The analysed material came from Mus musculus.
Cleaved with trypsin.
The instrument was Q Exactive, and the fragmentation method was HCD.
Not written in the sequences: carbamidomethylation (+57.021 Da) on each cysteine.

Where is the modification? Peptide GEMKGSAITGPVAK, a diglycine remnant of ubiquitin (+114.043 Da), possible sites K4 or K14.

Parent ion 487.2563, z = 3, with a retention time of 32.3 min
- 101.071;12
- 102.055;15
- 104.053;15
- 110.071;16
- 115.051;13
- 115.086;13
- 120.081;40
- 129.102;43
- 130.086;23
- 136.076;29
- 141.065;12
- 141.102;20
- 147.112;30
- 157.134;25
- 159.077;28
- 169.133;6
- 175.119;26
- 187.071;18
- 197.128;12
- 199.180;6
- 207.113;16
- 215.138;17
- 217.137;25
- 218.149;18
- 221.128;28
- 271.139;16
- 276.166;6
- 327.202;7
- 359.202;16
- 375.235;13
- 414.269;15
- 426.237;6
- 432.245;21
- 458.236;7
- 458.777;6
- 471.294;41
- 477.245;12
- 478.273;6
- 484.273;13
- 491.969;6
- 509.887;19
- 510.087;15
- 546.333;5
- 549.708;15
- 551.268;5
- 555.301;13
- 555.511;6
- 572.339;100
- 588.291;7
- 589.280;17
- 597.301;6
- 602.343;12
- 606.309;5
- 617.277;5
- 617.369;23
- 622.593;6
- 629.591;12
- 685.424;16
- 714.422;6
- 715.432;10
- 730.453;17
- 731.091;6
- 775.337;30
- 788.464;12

site: K4 | peptide: GEMK[GG]GSAITGPVAK. K4 accounts for y1 at 147.112, y5 at 471.294 and y6 at 572.339, which K14 cannot do.

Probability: 99%
Matched peaks: y1 = 147.112; y2 = 218.149; y4 = 414.269; y5 = 471.294; y6 = 572.339; y7 = 685.424; b2 = 187.071; b5 = 617.277; b7 = 775.337; y1-H2O = 129.102; y1-NH3 = 130.086; a2 = 159.077; int K[GG]GSA = 458.236; imm. E = 102.055; imm. M = 104.053